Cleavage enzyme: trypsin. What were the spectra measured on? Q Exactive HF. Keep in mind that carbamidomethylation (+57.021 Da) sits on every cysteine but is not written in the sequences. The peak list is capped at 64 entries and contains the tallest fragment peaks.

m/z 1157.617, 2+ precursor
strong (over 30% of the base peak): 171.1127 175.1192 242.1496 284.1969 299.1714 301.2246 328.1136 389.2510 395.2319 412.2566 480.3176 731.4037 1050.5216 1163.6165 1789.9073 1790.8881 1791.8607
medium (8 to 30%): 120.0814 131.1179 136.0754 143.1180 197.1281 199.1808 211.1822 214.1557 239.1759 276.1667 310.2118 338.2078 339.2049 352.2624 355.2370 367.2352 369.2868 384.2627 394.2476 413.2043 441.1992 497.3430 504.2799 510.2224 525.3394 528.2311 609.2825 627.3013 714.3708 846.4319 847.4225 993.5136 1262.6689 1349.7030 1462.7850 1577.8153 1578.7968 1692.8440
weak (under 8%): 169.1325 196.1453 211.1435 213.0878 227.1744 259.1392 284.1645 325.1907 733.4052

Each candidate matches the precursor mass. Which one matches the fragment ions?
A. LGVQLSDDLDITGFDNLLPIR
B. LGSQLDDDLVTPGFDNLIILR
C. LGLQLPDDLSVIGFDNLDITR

Answer: C
Matches among the b and y ions: 2 for A, 2 for B and 18 for C.

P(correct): 0.99
Peaks accounted for:
immonium F 120.0814
a_2 143.1180
b_2 171.1127
y_1 175.1192
LP internal 211.1435
PD internal 213.0878
LQ-CO internal 214.1557
LQ internal 242.1496
y_2-NH3 259.1392
y_2 276.1667
b_3 284.1969
GLQ internal 299.1714
PDD internal 328.1136
QLP internal 339.2049
LQL internal 355.2370
a_4 384.2627
y_3 389.2510
b_4-H2O 394.2476
b_4-NH3 395.2319
b_4 412.2566
LPDD internal 441.1992
a_5 497.3430
y_4 504.2799
b_5 525.3394
PDDLS internal 528.2311
PDDLSV internal 627.3013
y_6 731.4037
y_7 846.4319
y_9 1050.5216
y_10 1163.6165
y_11 1262.6689
y_12 1349.7030
y_13 1462.7850
y_14 1577.8153
y_15 1692.8440
y_16 1789.9073